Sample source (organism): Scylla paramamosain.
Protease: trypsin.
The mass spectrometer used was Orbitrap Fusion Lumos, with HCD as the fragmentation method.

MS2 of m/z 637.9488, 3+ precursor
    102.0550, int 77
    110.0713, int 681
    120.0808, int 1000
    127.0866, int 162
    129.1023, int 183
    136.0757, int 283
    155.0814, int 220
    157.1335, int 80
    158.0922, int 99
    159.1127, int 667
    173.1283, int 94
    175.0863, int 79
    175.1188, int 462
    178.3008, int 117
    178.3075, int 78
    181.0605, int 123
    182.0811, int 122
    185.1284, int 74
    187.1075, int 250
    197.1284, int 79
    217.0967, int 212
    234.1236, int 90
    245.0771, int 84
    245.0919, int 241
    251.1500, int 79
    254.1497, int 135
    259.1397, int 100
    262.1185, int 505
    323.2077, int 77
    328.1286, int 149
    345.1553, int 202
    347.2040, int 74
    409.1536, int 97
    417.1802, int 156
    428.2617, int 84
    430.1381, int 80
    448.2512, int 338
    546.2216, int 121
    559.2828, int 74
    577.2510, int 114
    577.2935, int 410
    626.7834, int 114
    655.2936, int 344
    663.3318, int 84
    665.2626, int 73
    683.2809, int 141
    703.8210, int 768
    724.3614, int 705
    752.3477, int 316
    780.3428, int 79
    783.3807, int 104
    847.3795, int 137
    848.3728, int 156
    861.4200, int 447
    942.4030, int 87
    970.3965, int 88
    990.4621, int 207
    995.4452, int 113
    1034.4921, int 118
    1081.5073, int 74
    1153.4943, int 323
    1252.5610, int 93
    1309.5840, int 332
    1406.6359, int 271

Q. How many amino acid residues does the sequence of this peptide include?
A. It has 16 residues.

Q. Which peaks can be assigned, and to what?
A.
  102.0550 Imm-E
  110.0713 Imm-H
  120.0808 Imm-F
  127.0866 internal-PG-CO
  155.0814 internal-PG
  158.0922 y1-NH3
  175.1188 y1
  234.1236 a2
  245.0919 b2-NH3
  254.1497 internal-PGV
  259.1397 y2-NH3
  262.1185 b2
  345.1553 b3-CH4SO
  347.2040 y3
  409.1536 b3
  417.1802 internal-PGVM(+31.99)
  430.1381 internal-M(+31.99)EH
  448.2512 y4
  546.2216 internal-PGVM(+31.99)E
  559.2828 y5-H2O
  577.2510 y9++
  577.2935 y5
  626.7834 y10++
  655.2936 y11++
  683.2809 internal-PGVM(+31.99)EH
  703.8210 y12++
  724.3614 y6
  752.3477 y13++
  861.4200 y7
  990.4621 y8
  1153.4943 y9
  1252.5610 y10
  1309.5840 y11
  1406.6359 y12

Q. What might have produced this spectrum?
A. FNM(+15.99)PPGVM(+31.99)EHFETATR (prob. 90%)

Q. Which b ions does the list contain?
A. b2 and b3.

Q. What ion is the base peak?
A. m/z 120.0808 is Imm-F: the immonium ion of phenylalanine.

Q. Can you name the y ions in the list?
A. y1, y3, y4, y5, y6, y7, y8, y9, y10, y11, y12 and y13.